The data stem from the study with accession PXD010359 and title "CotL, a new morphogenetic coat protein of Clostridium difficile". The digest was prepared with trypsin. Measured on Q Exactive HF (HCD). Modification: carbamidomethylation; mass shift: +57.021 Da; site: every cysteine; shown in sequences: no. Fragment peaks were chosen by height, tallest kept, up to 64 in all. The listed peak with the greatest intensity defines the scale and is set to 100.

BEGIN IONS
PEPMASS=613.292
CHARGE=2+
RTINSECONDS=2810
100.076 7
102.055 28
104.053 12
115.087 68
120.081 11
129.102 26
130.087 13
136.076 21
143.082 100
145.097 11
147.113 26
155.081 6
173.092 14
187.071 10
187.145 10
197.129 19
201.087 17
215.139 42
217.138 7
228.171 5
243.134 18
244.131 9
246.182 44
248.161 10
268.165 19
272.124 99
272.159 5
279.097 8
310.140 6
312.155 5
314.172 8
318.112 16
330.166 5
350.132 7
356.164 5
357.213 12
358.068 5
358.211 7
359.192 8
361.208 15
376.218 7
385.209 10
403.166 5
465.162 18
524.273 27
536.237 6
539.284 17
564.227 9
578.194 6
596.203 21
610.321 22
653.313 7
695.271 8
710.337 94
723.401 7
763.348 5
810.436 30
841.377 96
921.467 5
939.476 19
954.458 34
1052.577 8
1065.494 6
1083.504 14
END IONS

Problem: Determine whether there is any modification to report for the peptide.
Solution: No.

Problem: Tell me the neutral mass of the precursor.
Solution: Multiplying (m/z − 1.00728) by 2 gives a neutral mass of 1224.569 Da.

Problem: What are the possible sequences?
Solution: AAEIMGEYDVK
Certainty: near certain, 99%

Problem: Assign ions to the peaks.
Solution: 143.082 = b(2), 272.124 = b(3), 841.377 = y(7), 710.337 = y(6), 115.087 = a(2), 246.182 = y(2), 215.139 = internal-EI-CO, 954.458 = y(8), 102.055 = immonium E, 524.273 = y(4), 129.102 = y(1)-H2O, 147.113 = y(1), 136.076 = immonium Y, 465.162 = internal-GEYD, 243.134 = internal-EI, 201.087 = internal-AE, 318.112 = internal-MGE, 361.208 = y(3), 1083.504 = y(9), 130.087 = y(1)-NH3, 104.053 = immonium M, 357.213 = a(4), 385.209 = b(4), 187.071 = internal-GE, 244.131 = a(3), 279.097 = internal-YD, 314.172 = internal-AEI, 653.313 = y(5), 1065.494 = y(9)-H2O, 228.171 = y(2)-H2O
Looks chimeric with: ATLESIAYQTK, 2+, precursor 612.83. Ions: 173.092 = b(2), 248.161 = y(2), 376.218 = y(3), 539.284 = y(4), 610.321 = y(5), 723.401 = y(6), 810.436 = y(7), 939.476 = y(8)